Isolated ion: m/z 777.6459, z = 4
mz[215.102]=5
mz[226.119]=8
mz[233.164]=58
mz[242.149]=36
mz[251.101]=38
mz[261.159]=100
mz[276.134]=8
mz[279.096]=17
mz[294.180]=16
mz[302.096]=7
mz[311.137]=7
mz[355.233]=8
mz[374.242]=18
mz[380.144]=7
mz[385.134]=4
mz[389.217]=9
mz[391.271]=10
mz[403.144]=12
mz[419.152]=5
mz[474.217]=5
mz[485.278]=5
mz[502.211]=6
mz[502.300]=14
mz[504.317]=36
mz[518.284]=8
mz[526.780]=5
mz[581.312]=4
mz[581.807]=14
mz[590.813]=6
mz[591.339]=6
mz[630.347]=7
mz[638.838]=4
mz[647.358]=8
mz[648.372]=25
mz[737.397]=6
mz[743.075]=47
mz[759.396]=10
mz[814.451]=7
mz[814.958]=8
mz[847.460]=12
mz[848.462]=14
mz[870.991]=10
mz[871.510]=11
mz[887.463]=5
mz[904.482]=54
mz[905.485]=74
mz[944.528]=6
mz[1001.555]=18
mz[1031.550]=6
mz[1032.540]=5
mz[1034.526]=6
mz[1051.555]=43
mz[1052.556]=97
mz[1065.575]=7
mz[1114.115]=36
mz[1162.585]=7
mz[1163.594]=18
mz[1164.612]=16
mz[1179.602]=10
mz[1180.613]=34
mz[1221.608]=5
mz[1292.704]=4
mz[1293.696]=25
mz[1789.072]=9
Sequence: DYTGEDVTPQNFLAVLRGDAEAVKGIGSGK
How sure: 0.90
Also possible: n/a
Theoretical neutral mass: 3106.5571 Da; Error: -0.8 ppm; Bond coverage: 10 of 29; Protein: Legumain (LGMN, Q99538); Protein positions: 102-131; Protein's organism: Homo sapiens; Observed mass: 3106.554 Da
Labelled peaks: a2 (251.10), b2 (279.10), b3 (380.14), b4-H2O (419.15), y6 (518.28), y22(3+) (743.08), y17(2+) (814.45), y17(2+) M+1 (814.96), y18(2+) (870.99), y19(2+) (944.53), y20(2+) (1001.56), y21(2+) (1065.58), y22(2+) (1114.12), y23(2+) (1164.61)

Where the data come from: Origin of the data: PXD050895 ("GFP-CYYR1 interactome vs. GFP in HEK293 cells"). Species of origin: Homo sapiens. Digested with trypsin. Fragmentation by HCD; spectra measured on Q Exactive HF-X.